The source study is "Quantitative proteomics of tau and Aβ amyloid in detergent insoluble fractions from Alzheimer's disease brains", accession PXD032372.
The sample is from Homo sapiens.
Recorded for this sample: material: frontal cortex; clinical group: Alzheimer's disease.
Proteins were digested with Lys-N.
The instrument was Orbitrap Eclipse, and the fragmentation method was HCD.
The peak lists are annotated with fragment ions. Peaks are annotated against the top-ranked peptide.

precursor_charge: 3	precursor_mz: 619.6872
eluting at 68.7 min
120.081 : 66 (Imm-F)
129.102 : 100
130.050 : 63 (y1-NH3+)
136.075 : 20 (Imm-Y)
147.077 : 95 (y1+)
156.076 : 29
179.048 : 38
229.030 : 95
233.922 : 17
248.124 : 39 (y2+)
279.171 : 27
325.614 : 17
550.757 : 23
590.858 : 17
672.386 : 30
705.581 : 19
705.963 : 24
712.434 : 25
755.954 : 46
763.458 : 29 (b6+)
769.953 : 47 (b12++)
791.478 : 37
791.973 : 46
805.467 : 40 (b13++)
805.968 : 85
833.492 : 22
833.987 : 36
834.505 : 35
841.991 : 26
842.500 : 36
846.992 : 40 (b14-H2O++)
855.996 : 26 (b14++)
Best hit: KLRHLDFLRYPVATQ
Estimated confidence: probable, 90%
Modifications: none
Molecular formula: C86H137N25O21
Calculated mass: 1856.0421 Da
Matched intensity: 36%
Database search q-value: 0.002
From protein: Microtubule-associated protein 1A (MAP1A, P78559)
Position in protein: 282-296
Order not shown by the fragments: K1-D6, F7-V12